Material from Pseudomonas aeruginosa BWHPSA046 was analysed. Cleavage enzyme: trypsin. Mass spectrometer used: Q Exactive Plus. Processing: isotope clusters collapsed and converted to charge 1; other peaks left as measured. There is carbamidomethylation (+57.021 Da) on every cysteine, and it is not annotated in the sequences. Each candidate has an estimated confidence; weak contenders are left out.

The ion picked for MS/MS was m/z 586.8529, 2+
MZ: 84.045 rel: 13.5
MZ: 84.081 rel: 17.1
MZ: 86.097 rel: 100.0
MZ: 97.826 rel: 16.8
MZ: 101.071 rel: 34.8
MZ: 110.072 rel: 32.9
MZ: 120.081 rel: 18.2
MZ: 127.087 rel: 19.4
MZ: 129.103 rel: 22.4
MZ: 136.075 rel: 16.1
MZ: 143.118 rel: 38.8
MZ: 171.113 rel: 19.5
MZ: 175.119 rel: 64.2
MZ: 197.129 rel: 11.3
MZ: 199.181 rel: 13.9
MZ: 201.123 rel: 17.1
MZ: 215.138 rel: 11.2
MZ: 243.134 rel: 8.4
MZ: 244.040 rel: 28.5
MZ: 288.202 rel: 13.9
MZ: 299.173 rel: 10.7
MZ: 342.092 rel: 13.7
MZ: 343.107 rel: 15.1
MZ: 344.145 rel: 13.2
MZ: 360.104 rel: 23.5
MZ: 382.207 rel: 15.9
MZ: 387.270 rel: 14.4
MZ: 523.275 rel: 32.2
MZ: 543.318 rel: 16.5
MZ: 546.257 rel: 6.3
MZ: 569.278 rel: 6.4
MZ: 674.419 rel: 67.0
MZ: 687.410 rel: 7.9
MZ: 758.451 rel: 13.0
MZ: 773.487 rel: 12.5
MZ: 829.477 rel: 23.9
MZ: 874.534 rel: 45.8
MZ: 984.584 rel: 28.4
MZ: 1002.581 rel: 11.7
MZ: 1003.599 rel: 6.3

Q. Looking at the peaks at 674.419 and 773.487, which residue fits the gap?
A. A gap of 99.068 fits valine (V), residue mass 99.068.

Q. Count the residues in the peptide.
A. 11 residues in total.

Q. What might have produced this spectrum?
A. AVQTVTSVVLR
Estimated confidence: 0.99

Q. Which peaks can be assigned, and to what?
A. 175.119 -> y1 +R | 288.202 -> y2 +L | 387.270 -> y3 +V | 674.419 -> y6 +TSV | 773.487 -> y7 +V | 874.534 -> y8 +T | 171.113 -> b2 +AV | 299.173 -> b3 +Q | 984.584 -> y9-18 | 382.207 -> b4-18 | 143.118 -> a2 | 201.123 -> TV internal | 84.045 -> imm Q-17 | 86.097 -> imm L/I | 101.071 -> imm Q